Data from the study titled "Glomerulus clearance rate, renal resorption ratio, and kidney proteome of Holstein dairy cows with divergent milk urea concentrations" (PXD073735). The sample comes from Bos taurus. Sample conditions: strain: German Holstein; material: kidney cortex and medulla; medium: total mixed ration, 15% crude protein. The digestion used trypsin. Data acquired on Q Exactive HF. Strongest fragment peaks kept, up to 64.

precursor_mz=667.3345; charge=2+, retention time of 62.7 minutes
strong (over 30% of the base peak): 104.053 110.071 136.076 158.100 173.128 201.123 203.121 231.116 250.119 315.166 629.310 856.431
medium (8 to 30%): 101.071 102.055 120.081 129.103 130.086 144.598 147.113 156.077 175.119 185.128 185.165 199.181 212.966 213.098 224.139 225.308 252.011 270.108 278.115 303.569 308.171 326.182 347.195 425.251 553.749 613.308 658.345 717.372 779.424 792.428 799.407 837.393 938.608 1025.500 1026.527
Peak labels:
| m/z | ion |
|---|---|
| 156.077 | y(1) +H |
| 213.098 | y(2) +G |
| 326.182 | y(3) +I |
| 425.251 | y(4) +V |
| 629.310 | y(6) +GM[Oxidation] |
| 799.407 | y(8) +GI |
| 856.431 | y(9) +G |
| 201.123 | b(2) +SL |
| 315.166 | b(3) +N |
| 308.171 | y(3)-H2O |
| 173.128 | a(2) |
| 250.119 | internal NY-CO |
| 278.115 | internal NY |
| 104.053 | imm. M |
| 110.071 | imm. H |
| 136.076 | imm. Y |
Proposed peptides:
1. SLNYGGIGM[Oxidation]VIGH, 0.99
Elemental formula: C58H92N16O18S; Precursor error: +3.6 ppm; From protein: Neprilysin (MME, E1BPL8); Protein positions: 572-584; Specificity: one end was not made by the enzyme; Order taken from the database: S1-L2, G6-I7, G8-M9